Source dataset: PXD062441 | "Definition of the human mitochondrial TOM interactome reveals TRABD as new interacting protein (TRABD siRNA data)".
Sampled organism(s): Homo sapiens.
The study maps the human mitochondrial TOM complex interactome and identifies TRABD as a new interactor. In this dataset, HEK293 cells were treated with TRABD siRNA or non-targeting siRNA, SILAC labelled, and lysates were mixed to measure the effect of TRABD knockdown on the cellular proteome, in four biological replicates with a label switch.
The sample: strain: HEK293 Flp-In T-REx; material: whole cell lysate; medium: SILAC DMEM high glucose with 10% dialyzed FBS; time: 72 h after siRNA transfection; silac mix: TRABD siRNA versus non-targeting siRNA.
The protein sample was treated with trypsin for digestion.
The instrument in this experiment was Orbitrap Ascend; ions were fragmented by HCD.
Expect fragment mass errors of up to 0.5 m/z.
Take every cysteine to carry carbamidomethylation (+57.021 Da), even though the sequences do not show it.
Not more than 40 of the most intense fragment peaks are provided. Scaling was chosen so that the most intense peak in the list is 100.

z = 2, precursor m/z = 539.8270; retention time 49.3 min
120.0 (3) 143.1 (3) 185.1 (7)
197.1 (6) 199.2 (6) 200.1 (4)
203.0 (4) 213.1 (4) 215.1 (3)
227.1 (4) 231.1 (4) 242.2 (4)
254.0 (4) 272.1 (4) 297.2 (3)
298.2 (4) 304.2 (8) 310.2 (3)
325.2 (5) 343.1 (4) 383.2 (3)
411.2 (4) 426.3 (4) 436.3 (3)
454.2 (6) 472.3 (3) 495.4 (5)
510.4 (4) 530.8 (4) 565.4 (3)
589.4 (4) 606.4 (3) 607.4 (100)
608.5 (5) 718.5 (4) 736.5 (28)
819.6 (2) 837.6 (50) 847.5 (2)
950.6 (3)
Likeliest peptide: AGLTEPVLIR[+10.0083] - very strong
Mods: a heavy SILAC label on R10
Chemical formula: C42[13C]6H85N9[15N]4O14
Cleavages seen: 8 of 9
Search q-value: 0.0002
Protein's organism: Homo sapiens
Measured neutral mass: 1077.639 Da
Matched peaks:
m/z 185.1: y1
m/z 242.2: b3
m/z 298.2: y2
m/z 304.2: y5(2+)
m/z 325.2: b4-H2O
m/z 343.1: b4
m/z 411.2: y3
m/z 454.2: b5-H2O
m/z 472.3: b5
m/z 510.4: y4
m/z 530.8: parent-H2O(2+)
m/z 589.4: y5-H2O
m/z 607.4: y5
m/z 608.5: y5 13C
m/z 718.5: y6-H2O
m/z 736.5: y6
m/z 837.6: y7
m/z 950.6: y8